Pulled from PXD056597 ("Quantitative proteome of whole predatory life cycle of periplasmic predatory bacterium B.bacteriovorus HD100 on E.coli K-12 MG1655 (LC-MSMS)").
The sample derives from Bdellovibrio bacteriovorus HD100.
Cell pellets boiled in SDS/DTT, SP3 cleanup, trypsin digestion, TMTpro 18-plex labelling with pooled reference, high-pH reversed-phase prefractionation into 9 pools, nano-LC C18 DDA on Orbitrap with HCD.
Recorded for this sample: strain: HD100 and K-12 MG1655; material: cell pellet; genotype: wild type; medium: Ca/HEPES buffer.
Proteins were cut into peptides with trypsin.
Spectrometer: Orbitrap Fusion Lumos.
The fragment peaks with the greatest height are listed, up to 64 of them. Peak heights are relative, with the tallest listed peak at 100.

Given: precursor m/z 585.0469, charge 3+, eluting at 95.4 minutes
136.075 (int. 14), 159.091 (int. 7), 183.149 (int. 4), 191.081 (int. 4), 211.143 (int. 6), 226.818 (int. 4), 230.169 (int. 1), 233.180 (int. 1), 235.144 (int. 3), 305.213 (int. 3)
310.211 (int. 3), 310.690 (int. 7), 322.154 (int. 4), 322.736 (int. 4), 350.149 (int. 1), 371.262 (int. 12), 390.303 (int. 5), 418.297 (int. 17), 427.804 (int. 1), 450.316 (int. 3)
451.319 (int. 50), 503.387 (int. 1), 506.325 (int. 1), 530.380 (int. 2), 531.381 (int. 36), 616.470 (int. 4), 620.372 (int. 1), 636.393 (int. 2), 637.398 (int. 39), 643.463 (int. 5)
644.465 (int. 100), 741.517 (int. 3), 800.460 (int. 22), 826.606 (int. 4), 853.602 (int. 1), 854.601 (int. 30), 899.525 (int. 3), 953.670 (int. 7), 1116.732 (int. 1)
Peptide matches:
1. (tmtpro)-ILLPLVYWK(tmtpro): 0.50
2. (tmtpro)-ILIPLVYWK(tmtpro): 0.30
3. (tmtpro)-LLLPLVYWK(tmtpro): 0.15
Leucine and isoleucine cannot be told apart here.
Fragment assignments, taking the likeliest candidate: 451.319 [y1]; 637.398 [y2]; 800.460 [y3]; 899.525 [y4]; 418.297 [b1]; 531.381 [b2]; 644.465 [b3]; 741.517 [b4]; 854.601 [b5]; 953.670 [b6]; 1116.732 [b7]; 620.372 [y2-NH3]; 310.690 [y2-NH3 2+]; 390.303 [a1]; 503.387 [a2]; 616.470 [a3]; 826.606 [a5]; 183.149 [int(LP-CO)]; 211.143 [int(LP)]; 310.211 [int(PLV)]; 322.154 [int(YW-CO)]; 350.149 [int(YW)]; 136.075 [Imm-Y]; 159.091 [Imm-W]; 305.213 [intact tag]